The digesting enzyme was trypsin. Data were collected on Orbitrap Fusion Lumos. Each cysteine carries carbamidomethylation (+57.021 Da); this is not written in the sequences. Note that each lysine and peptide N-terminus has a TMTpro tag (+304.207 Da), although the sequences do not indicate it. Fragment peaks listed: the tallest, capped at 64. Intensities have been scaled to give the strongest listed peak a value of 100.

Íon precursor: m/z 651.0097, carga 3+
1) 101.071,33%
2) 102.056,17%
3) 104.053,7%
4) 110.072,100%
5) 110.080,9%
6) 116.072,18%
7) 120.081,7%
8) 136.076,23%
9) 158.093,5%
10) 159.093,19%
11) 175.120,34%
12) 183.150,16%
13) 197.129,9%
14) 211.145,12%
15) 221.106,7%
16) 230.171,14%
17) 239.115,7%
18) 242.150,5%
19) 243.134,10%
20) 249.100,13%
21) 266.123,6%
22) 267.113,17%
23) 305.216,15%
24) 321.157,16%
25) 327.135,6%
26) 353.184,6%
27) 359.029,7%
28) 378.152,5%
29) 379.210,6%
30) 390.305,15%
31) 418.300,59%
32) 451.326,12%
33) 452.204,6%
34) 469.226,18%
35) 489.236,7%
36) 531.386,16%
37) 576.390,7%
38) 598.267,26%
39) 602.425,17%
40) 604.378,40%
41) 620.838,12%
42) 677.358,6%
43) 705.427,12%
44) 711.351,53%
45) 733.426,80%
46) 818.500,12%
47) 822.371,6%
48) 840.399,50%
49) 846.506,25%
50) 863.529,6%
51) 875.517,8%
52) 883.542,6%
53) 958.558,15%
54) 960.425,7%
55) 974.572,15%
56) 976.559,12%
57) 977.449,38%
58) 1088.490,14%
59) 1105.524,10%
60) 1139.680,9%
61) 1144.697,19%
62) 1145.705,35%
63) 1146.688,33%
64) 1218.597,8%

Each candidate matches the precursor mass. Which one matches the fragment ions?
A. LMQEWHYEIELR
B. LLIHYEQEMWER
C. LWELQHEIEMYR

Choice C, LWELQHEIEMYR.

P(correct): 99%
Identified fragments: 175.120 [y1 +R] | 469.226 [y3 +MY] | 598.267 [y4 +E] | 711.351 [y5 +I] | 840.399 [y6 +E] | 977.449 [y7 +H] | 489.236 [y7^2] | 1105.524 [y8 +Q] | 1218.597 [y9 +L] | 418.300 [b1 +L] | 604.378 [b2 +W] | 733.426 [b3 +E] | 846.506 [b4 +L] | 974.572 [b5 +Q] | 620.838 [b7^2 +HE] | 158.093 [y1-NH3] | 321.157 [y2-NH3] | 452.204 [y3-NH3] | 822.371 [y6-H2O] | 960.425 [y7-NH3] | 1088.490 [y8-NH3] | 390.305 [a1] | 576.390 [a2] | 705.427 [a3] | 242.150 [internal-LQ] | 243.134 [internal-EL] | 266.123 [internal-QH] | 379.210 [internal-LQH] | 101.071 [imm. Q] | 102.056 [imm. E] | 104.053 [imm. M] | 110.072 [imm. H] | 136.076 [imm. Y] | 159.093 [imm. W] | 305.216 [cleaved tag]